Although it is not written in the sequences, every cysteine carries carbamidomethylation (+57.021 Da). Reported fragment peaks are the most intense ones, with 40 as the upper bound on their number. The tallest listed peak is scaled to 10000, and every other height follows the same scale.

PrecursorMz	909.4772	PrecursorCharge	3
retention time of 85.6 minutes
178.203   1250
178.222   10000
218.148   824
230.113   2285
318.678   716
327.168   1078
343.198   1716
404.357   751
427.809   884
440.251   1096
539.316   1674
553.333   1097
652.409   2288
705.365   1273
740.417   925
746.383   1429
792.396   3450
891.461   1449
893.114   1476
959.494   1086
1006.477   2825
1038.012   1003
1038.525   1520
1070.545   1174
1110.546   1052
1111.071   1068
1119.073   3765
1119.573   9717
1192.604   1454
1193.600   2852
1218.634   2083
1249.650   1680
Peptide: VPTQIIWGK[GG]QDQVLDVSGADMLAK - 90%
Modified residues: a diglycine remnant of ubiquitin on K9
Precursor mass error: -0.4 ppm
Explained intensity: 54%
Backbone bonds with an ion: 9 of 23
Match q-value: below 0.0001
Protein's organism: Homo sapiens
Precursor neutral mass: 2725.410 Da
Assigned peaks:
m/z 218.148: y(2)
m/z 230.113: int TQ
m/z 327.168: int PTQ
m/z 343.198: int TQI
m/z 440.251: int PTQI
m/z 539.316: b(5)
m/z 553.333: int PTQII
m/z 652.409: b(6)
m/z 705.365: y(7)
m/z 746.383: b(12)-NH3 2+
m/z 792.396: y(8)
m/z 891.461: y(9)
m/z 959.494: b(16)-NH3 2+
m/z 1006.477: y(10)
m/z 1038.012: y(18) 2+
m/z 1119.573: y(11)
m/z 1218.634: y(12)

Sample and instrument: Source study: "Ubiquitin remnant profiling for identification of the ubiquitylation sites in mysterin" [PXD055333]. The sample was sourced from Homo sapiens. Conditions of this sample: strain: HEK293T; material: cells; genotype: mysterin RZ finger mutant (H4509A) overexpression; extract: K-ε-GG ubiquitin remnant peptide enrichment. Peptides were produced with trypsin as the protease. Instrument: Orbitrap Fusion Lumos, HCD.